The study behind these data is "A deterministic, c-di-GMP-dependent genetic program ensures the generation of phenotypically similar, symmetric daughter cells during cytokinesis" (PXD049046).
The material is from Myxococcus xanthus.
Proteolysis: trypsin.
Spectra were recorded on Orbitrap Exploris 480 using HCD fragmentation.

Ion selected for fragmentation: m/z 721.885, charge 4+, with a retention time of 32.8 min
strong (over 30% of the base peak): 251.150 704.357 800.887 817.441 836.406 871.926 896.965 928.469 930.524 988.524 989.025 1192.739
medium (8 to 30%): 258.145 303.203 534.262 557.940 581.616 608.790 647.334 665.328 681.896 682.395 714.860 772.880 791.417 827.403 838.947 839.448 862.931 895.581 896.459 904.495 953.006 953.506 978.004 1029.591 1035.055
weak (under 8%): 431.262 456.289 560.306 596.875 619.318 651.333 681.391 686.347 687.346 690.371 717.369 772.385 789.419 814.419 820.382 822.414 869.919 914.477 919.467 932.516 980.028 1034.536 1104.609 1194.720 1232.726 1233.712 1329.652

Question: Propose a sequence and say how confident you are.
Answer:
  IEHVHTPGNSSGIVDGAALVLIGSEQVGK (98%)

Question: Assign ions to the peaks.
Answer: 303.203 = y_3; 431.262 = y_4; 534.262 = b_16+++; 557.940 = b_17+++; 560.306 = y_5; 581.616 = b_18+++; 608.790 = b_12++; 619.318 = b_19+++; 647.334 = y_6; 665.328 = b_13++; 686.347 = y_7-H2O; 704.357 = y_7; 714.860 = b_14++; 717.369 = b_6; 772.385 = b_15++; 772.880 = b_15++ iso1; 800.887 = b_16++; 814.419 = b_7; 817.441 = y_8; 827.403 = b_17-H2O++; 836.406 = b_17++; 862.931 = b_18-H2O++; 871.926 = b_18++; 919.467 = b_19-H2O++; 928.469 = b_19++; 930.524 = y_9; 978.004 = b_20++; 1029.591 = y_10; 1034.536 = b_21++; 1329.652 = b_13
Likely interfering peptide: SVAIDSDEIKTVLTETELAK/3 at m/z 721.39, with 258.145 = b_3; 690.371 = y_6; 791.417 = y_7; 904.495 = y_8; 1104.609 = y_10